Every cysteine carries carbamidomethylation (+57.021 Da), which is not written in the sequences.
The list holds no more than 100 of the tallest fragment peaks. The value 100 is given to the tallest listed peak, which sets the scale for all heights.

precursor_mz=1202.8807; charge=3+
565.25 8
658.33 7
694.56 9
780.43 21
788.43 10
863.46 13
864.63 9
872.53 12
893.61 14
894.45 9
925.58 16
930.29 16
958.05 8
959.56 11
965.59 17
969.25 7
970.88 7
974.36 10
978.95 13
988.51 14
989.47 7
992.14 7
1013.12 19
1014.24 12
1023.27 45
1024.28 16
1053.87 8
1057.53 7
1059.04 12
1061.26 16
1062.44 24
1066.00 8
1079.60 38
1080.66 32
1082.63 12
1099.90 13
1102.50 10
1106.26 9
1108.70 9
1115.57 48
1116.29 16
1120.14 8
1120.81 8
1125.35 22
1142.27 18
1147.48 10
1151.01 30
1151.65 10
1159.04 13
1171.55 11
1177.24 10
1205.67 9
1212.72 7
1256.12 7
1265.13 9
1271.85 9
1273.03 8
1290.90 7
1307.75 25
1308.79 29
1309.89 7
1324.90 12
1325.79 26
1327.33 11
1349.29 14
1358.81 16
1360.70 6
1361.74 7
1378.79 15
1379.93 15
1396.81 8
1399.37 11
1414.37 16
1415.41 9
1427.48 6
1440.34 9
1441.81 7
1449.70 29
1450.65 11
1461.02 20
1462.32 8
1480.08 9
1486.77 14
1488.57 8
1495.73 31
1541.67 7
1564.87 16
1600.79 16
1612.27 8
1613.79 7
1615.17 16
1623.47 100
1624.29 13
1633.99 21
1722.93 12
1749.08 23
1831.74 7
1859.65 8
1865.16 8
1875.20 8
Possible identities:
  FSKPGTPEDNFEQEHDDAIAALDSVLSENSSEK [probable]
Calculated mass: 3605.6282 Da; Error: -2.2 ppm; Matched intensity: 27%; Cleavages seen: 9 of 32; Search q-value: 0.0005; Organism: Drosophila melanogaster; Precursor neutral mass: 3605.620 Da; Order taken from the database: F1-D9, N10-D16, I19-A20, L22-D23, S24-V25, S27-K33
Peak identities:
780.43 → y7
872.53 → b15^2 or b24^3
893.61 → y8
894.45 → y8+i
930.29 → b16^2
959.56 → b9
992.14 → y19-H2O^2
1023.27 → b18^2
1079.60 → y10
1080.66 → y10+i
1106.26 → b20-H2O^2
1120.81 → y21-H2O^2
1151.01 → b21^2
1307.75 → y12
1324.90 → y24^2
1360.70 → y13-H2O
1361.74 → y13-NH3
1378.79 → y13
1379.93 → y13+i
1414.37 → b26^2
1633.99 → y16
1749.08 → y17

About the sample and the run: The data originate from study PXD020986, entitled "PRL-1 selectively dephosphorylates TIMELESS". The sample was taken from Drosophila melanogaster. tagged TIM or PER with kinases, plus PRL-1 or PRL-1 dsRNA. The digesting enzyme was trypsin. For these measurements the instrument was LTQ Orbitrap Elite and fragmentation was done by CID. Expect fragment mass errors of up to 0.5 m/z.